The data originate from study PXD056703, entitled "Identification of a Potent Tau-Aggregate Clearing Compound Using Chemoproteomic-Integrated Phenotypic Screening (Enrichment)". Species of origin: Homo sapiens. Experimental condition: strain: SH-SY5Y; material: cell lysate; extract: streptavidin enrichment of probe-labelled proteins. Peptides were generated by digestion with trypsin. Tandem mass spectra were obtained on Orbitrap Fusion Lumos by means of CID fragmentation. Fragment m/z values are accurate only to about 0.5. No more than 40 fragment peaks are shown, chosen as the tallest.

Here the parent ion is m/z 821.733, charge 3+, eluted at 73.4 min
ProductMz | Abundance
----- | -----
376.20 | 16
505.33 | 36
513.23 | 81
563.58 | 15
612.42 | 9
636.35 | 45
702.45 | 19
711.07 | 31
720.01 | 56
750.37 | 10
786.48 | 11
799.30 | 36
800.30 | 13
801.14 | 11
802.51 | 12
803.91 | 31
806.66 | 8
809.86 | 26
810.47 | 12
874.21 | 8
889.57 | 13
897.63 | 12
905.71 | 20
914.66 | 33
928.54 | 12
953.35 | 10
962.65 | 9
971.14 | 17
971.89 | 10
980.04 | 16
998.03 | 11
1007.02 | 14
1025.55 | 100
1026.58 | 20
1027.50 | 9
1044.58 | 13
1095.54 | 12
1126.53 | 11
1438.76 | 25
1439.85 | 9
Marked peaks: 376.20: y1 | 505.33: y2 | 636.35: y3 | 799.30: y4 | 928.54: y5 | 1025.55: y6 | 513.23: y6(2+) | 1126.53: y7 | 1007.02: y15(2+) | 1095.54: b10 | 612.42: b11(2+) | 1438.76: b13 | 720.01: b13(2+) | 914.66: b16(2+) | 980.04: b17(2+) | 1044.58: b18(2+) | 998.03: y15-H2O(2+) | 711.07: b13-H2O(2+) | 971.14: b17-H2O(2+) | 800.30: y4 iso1 | 1026.58: y6 iso1 | 1439.85: b13 iso1
Interpretation: LHISPSNMTNQNTPEYMEK(tmt)
Confidence: 0.99
Close rivals: none
Backbone bonds with an ion: 10 of 18; Source protein: Histone deacetylase 2 (HDAC2, Q92769); Neutral mass: 2462.177 Da